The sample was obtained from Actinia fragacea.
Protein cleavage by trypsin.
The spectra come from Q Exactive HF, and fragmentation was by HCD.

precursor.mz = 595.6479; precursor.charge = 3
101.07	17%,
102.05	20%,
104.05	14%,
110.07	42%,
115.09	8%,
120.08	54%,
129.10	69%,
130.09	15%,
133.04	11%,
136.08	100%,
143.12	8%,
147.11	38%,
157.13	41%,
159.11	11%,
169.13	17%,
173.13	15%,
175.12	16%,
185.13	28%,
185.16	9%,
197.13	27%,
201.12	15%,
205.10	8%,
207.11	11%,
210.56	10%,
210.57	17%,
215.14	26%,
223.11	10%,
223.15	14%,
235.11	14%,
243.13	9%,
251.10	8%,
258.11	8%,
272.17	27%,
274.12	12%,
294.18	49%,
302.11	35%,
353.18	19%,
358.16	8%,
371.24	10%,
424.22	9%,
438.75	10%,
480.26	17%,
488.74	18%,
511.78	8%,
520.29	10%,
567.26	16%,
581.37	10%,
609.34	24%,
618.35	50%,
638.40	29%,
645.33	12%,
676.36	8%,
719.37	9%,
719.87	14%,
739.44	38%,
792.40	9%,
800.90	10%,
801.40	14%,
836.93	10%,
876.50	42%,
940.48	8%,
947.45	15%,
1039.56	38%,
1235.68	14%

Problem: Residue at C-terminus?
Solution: R, that is, arginine.

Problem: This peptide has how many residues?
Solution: Peptide length = 16 residues.

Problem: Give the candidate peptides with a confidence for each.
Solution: IAYSDPVYHTGPLPVR - very high

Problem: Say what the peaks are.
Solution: 175.12 y1; 371.24 y3; 581.37 y5; 638.40 y6; 739.44 y7; 876.50 y8; 438.75 y8 2+; 1039.56 y9; 520.29 y9 2+; 1235.68 y11; 618.35 y11 2+; 719.37 y13 2+; 800.90 y14 2+; 185.13 b2; 609.34 y11-H2O 2+; 157.13 a2; 169.13 internal PV-CO; 197.13 internal PV; 207.11 internal AY-CO; 223.11 internal YS-CO; 235.11 internal AY; 251.10 internal YS; 110.07 imm. H; 136.08 imm. Y; 719.87 y13 2+ M+1; 801.40 y14 2+ M+1